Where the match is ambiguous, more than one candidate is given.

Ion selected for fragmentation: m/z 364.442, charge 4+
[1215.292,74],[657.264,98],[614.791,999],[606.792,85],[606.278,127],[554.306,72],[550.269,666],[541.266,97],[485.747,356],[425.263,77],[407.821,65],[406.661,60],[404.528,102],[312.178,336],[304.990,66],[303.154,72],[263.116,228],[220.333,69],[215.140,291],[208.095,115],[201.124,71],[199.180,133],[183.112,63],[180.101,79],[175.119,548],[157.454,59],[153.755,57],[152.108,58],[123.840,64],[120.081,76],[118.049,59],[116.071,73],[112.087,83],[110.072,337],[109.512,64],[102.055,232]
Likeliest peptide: ILEEMREEIHR - secure, 99%
PTMs: none; Explained intensity: 66%; Bonds covered: 7 of 10; Protein: Nucleosome-remodeling factor subunit BPTF (BPTF, Q12830); Position in protein: 519-529; Order not fixed by the main ion series: M5-E7
Peaks accounted for: 175.119 is y1 +R; 312.178 is y2 +H; 425.263 is y3 +I; 554.306 is y4 +E; 485.747 is y7++ +MRE; 550.269 is y8++ +E; 614.791 is y9++ +E; 541.266 is y8-H2O++; 606.278 is y9-NH3++; 199.180 is a2; 102.055 is E immonium; 110.072 is H immonium; 112.087 is R-NH3 immonium

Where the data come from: Sample: Homo sapiens. The sample: material: cultured cells; method: SILAC triplex (light, medium, heavy), Q Exactive HCD DDA; mixed cell types: embryonic stem cells, embryonic stem cell-derived MSC, bone marrow-derived MSC; extract: chromatin-bound protein fraction; fraction: 3. The enzyme used for digestion was trypsin. Fragmentation | HCD.